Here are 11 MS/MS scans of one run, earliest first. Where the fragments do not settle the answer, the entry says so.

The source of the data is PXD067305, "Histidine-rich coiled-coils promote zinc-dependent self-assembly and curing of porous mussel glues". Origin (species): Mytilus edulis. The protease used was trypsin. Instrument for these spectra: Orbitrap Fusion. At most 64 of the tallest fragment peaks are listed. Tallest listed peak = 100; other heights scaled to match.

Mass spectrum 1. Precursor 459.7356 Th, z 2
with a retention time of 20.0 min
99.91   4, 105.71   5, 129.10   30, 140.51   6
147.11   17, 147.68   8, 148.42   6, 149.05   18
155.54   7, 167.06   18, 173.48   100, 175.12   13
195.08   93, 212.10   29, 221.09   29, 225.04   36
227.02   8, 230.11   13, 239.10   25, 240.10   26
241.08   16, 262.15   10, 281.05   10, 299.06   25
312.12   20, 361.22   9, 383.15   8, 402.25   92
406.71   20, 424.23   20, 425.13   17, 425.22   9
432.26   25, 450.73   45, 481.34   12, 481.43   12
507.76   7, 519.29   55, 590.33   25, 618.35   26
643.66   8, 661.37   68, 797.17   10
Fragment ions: 175.12 y1, 262.15 y2, 361.22 y3, 432.26 y4, 519.29 y5, 590.33 y6, 661.37 y7, 240.10 b2-H2O, 241.08 b2-NH3, 312.12 b3-NH3, 230.11 a2, 450.73 precursor-H2O 2+
Proposed peptides:
  QEAASAVSR [confident]

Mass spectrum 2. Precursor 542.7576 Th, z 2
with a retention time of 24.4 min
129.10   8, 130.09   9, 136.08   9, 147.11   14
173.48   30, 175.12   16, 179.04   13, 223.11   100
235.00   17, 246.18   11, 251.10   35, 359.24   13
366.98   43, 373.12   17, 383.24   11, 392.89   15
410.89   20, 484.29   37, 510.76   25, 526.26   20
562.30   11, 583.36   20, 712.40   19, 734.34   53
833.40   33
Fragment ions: 147.11 y1, 246.18 y2, 383.24 y3, 484.29 y4, 583.36 y5, 712.40 y6, 373.12 b3, 129.10 y1-H2O, 130.09 y1-NH3, 510.76 precursor-CH4SO 2+
Proposed peptides:
  (pyro)-QNM(ox)EVTHVK [fairly confident]

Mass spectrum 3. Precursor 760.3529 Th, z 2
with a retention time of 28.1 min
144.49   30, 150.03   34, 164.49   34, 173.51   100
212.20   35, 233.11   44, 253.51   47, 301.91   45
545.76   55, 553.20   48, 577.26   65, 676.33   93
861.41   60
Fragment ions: 577.26 y5, 676.33 y6, 861.41 y8
Proposed peptides:
  LAGNSTDNAVDTEGR [tentative]

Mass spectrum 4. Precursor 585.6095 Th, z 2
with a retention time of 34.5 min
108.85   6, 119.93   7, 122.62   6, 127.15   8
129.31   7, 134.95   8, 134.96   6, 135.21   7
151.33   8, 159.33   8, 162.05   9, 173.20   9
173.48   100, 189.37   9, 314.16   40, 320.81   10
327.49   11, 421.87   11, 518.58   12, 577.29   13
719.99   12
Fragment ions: no assignments
Proposed peptides: unknown

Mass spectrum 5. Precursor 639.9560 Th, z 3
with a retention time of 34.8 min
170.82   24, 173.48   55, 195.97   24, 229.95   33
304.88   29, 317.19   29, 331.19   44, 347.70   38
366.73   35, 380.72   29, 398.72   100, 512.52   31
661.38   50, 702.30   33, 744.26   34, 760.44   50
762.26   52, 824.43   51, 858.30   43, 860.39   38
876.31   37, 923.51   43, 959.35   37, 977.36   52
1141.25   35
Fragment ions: no assignments
Proposed peptides: no reliable match

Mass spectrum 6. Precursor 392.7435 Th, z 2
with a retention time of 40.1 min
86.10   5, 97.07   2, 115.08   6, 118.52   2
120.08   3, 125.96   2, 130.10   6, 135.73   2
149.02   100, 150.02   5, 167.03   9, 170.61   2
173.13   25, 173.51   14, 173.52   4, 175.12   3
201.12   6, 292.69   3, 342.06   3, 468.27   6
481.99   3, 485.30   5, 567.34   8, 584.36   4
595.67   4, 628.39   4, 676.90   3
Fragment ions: no assignments
Proposed peptides: no confident match

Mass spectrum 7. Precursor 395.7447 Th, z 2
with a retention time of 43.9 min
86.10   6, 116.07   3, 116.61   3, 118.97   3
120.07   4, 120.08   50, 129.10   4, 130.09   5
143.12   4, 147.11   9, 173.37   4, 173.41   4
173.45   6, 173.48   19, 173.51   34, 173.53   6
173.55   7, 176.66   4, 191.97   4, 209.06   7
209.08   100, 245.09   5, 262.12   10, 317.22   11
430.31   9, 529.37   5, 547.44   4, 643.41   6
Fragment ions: 147.11 y1, 317.22 y3, 430.31 y4, 529.37 y5, 643.41 y6, 262.12 b2, 129.10 y1-H2O, 130.09 y1-NH3, 245.09 b2-NH3, 86.10 imm L/I, 120.08 imm F
Proposed peptides:
  FNVIGIK [fairly confident]

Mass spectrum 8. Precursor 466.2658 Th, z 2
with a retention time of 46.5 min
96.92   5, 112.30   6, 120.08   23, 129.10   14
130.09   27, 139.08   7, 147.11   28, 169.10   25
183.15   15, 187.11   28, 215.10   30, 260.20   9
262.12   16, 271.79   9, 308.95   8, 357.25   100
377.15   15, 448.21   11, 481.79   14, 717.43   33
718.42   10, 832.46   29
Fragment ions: 147.11 y1, 260.20 y2, 357.25 y3, 717.43 y6, 832.46 y7, 215.10 b2, 129.10 y1-H2O, 130.09 y1-NH3, 187.11 a2, 262.12 int FN, 377.15 int DFN, 120.08 imm F
Proposed peptides:
  VDFNVPLK [fairly confident]

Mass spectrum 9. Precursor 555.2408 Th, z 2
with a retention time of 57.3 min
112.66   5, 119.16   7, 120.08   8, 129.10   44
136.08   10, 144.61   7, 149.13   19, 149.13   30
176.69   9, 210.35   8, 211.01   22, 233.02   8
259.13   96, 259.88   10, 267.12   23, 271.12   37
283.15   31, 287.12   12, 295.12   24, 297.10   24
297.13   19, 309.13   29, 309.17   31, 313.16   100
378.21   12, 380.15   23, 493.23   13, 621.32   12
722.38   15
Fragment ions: no assignments
Proposed peptides: no peptide assigned

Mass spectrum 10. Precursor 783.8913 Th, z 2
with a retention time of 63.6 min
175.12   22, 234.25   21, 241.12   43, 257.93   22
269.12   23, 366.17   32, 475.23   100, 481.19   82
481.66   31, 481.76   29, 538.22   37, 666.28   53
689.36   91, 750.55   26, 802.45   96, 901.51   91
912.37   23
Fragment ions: no assignments
Proposed peptides: not identified

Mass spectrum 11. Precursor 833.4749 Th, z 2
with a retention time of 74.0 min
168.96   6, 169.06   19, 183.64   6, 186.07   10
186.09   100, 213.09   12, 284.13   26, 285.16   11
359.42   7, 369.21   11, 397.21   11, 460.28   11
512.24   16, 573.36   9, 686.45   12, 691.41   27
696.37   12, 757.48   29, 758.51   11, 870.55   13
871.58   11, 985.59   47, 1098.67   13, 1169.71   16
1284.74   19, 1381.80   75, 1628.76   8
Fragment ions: 460.28 y4, 573.36 y5, 686.45 y6, 757.48 y7, 985.59 y9, 1169.71 y11, 1284.74 y12, 1381.80 y13, 691.41 y13 2+, 186.09 b2, 285.16 b3, 169.06 b2-NH3, 213.09 int PD, 284.13 int PDA, 397.21 int PDAI, 512.24 int PDAID
Proposed peptides:
  ANVPDAIDIALLELAK [confident]